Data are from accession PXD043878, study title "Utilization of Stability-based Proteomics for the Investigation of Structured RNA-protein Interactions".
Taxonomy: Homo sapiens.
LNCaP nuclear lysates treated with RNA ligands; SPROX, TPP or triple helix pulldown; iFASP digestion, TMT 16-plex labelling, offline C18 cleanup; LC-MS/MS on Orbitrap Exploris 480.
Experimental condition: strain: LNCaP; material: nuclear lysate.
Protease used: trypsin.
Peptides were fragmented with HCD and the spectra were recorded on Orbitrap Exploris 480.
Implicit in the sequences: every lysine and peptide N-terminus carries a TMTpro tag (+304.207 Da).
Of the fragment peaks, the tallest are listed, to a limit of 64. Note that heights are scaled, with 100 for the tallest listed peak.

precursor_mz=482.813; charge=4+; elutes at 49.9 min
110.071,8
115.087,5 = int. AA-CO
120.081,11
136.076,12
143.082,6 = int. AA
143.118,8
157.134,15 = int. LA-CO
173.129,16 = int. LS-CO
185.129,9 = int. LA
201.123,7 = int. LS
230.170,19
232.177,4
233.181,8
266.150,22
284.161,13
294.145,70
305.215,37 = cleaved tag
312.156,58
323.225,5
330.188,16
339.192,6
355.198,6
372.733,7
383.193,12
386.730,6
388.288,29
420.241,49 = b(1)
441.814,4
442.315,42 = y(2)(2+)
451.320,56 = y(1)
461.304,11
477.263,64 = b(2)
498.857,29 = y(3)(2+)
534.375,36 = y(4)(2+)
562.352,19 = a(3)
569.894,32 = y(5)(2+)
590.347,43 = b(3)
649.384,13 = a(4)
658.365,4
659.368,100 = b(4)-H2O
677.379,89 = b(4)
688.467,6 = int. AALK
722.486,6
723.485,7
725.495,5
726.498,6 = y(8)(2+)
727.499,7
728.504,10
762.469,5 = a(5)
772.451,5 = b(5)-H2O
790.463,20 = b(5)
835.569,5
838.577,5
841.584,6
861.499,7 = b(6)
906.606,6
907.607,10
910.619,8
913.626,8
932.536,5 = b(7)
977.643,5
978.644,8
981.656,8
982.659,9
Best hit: N[Deamidated]GLSLAALKK (very high, 99%)
Modified residues: deamidation on N1 | Calculated monoisotopic mass: 1927.2288 Da | Intensity explained: 61% | Cleavages seen: 9 of 9 | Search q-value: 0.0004 | Taxon: Homo sapiens | Neutral mass: 1927.223 Da